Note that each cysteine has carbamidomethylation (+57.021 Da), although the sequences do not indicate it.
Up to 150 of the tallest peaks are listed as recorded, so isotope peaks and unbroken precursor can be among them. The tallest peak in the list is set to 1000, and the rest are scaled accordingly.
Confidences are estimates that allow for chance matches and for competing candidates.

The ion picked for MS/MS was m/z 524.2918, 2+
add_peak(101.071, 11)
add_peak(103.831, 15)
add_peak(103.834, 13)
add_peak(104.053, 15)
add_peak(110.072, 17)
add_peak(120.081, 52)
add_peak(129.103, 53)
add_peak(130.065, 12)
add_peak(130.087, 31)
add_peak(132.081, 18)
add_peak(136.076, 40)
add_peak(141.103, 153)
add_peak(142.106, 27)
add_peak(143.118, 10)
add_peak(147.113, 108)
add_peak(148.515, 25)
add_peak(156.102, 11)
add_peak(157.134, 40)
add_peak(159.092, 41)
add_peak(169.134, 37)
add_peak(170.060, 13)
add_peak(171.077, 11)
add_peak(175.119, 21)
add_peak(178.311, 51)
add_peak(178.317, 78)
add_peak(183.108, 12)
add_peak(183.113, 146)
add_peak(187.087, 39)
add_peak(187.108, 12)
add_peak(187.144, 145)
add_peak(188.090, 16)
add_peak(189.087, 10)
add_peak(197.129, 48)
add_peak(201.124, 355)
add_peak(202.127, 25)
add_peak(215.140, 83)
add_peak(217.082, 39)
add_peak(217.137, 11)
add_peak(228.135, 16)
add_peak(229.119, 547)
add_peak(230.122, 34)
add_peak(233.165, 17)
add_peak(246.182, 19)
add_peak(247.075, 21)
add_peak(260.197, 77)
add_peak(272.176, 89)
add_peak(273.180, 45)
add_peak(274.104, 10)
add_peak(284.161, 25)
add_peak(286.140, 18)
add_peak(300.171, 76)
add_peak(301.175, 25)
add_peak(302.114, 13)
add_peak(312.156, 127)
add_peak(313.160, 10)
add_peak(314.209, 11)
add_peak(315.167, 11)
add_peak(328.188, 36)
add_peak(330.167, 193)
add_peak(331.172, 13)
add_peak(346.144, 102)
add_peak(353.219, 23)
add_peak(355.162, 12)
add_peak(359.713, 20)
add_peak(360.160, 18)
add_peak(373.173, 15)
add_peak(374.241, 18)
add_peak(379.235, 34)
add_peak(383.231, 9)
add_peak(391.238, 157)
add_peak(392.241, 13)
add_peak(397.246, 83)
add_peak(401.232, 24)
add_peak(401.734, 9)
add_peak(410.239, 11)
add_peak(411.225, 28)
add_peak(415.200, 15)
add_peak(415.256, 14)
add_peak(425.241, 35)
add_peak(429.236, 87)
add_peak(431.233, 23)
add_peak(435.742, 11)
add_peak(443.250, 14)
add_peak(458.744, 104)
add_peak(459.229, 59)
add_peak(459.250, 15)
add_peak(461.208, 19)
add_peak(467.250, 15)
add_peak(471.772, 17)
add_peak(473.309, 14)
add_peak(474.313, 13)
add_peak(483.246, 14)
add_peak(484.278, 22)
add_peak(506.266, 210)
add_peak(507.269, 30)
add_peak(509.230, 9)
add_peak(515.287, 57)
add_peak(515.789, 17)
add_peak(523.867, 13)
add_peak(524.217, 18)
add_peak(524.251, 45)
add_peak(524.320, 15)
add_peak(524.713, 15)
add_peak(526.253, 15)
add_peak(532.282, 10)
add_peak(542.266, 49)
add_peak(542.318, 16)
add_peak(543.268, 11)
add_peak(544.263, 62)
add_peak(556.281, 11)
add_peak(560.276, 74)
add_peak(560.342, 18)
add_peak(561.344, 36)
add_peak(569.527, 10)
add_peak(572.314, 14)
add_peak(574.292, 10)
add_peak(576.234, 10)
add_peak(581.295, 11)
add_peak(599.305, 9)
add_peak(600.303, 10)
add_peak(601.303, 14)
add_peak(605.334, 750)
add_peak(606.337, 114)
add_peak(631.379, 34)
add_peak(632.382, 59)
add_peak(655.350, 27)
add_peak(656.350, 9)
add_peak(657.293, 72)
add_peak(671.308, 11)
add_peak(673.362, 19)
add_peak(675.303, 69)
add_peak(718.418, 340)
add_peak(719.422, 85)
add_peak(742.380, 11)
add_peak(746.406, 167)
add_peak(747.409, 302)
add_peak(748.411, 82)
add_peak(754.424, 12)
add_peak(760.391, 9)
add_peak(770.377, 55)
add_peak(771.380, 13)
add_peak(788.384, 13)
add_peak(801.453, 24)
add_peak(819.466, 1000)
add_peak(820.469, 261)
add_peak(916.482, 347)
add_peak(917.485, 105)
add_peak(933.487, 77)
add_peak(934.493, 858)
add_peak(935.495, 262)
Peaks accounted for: 147.113: y1, 260.197: y2, 391.238: y3, 506.266: y4, 605.334: y5, 718.418: y6, 359.713: y6 2+, 819.466: y7, 410.239: y7 2+, 934.493: y8, 229.119: b2, 330.167: b3, 443.250: b4, 542.318: b5, 788.384: b7, 129.103: y1-H2O, 130.087: y1-NH3, 801.453: y7-H2O, 401.232: y7-H2O 2+, 916.482: y8-H2O, 458.744: y8-H2O 2+, 312.156: b3-H2O, 425.241: b4-H2O, 770.377: b7-H2O, 201.124: a2, 415.256: a4, 760.391: a7, 515.287: parent-H2O 2+, 187.144: internal TI-CO, 189.087: internal DT-CO, 197.129: internal TI-H2O, 215.140: internal TI, 217.082: internal DT, 247.075: internal DM, 314.209: internal TIV, 328.188: internal IVD, 346.144: internal VDM, 360.160: internal DMI, 429.236: internal DTIV, 459.229: internal IVDM, 104.053: Imm-M, 202.127: a2 isotope, 230.122: b2 isotope, 313.160: b3-H2O isotope, 331.172: b3 isotope, 392.241: y3 isotope, 401.734: y7-H2O 2+ isotope, 459.250: y8-H2O 2+ isotope, 507.269: y4 isotope, 515.789: parent-H2O 2+ isotope, 606.337: y5 isotope, 719.422: y6 isotope, 771.380: b7-H2O isotope, 820.469: y7 isotope, 917.485: y8-H2O isotope, 935.495: y8 isotope
Peptide matches:
1. IDTIVDMIK: 0.99
Modified residues: none; Molecular formula: C46H82N10O15S; Calculated mass: 1046.5682 Da; Mass error: +0.8 ppm; Backbone bonds with an ion: 8 of 8; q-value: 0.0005; Source protein: Collagen alpha-1(VI) chain (COL6A1, P12109); Location: 232-240; Residues whose order the peaks leave open: none

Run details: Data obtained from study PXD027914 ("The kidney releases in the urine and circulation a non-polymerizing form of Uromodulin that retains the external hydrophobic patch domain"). The sample was taken from Homo sapiens. Experimental condition: method: Orbitrap Fusion Lumos, trypsin digest, EThcD. Cleavage enzyme: trypsin. The fragments were produced by HCD.